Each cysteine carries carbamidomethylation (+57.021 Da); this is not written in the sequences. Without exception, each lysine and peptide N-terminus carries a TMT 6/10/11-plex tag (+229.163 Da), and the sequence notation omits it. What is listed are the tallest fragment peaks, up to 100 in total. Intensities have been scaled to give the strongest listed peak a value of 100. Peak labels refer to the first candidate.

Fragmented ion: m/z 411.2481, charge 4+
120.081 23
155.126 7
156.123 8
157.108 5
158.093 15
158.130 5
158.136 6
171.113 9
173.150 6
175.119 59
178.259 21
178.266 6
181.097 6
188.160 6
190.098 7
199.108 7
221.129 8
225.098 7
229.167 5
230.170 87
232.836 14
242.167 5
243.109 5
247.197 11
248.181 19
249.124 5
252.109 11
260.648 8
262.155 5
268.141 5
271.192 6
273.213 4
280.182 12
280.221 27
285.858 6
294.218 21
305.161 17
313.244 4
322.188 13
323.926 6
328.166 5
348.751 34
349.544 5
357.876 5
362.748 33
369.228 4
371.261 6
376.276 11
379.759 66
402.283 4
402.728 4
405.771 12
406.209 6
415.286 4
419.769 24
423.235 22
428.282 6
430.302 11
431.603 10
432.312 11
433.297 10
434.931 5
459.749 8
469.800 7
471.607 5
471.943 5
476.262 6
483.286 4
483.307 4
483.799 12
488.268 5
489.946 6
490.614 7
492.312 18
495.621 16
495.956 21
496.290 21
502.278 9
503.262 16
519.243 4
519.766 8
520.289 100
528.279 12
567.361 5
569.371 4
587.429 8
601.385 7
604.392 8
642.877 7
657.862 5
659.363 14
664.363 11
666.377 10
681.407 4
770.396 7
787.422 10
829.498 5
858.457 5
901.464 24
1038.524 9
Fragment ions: y1 +R 175.119, y2 +F 322.188, y3 +T 423.235, y4 +P 520.289, y4(2+) 260.648, y6(2+) +QR 402.728, y7(2+) +N 459.749, y8(2+) +H 528.279, b1 +K 587.429, b1(2+) 294.218, b2(2+) +H 362.748, b2(3+) 242.167, b3(2+) +N 419.769, b3(3+) 280.182, b4(2+) +Q 483.799, y1-H2O 157.108, y1-NH3 158.093, y2-NH3 305.161, y3-NH3 406.209, y4-H2O 502.278, y4-NH3 503.262, y5-NH3 659.363, y6-NH3 787.422, y7-NH3 901.464, y8-NH3 1038.524, y8-NH3(2+) 519.766, F immonium 120.081, cleaved tag 230.170
Proposed peptide: KHNQRPTFR, 99%
Mass error: +0.2 ppm; Backbone bonds with an ion: 8 of 8; Measured neutral mass: 1640.963 Da; Order taken from the database: none

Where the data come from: The sample material stems from Cricetulus griseus. The proteins had been digested by trypsin. These are HCD spectra acquired on Orbitrap Fusion Lumos.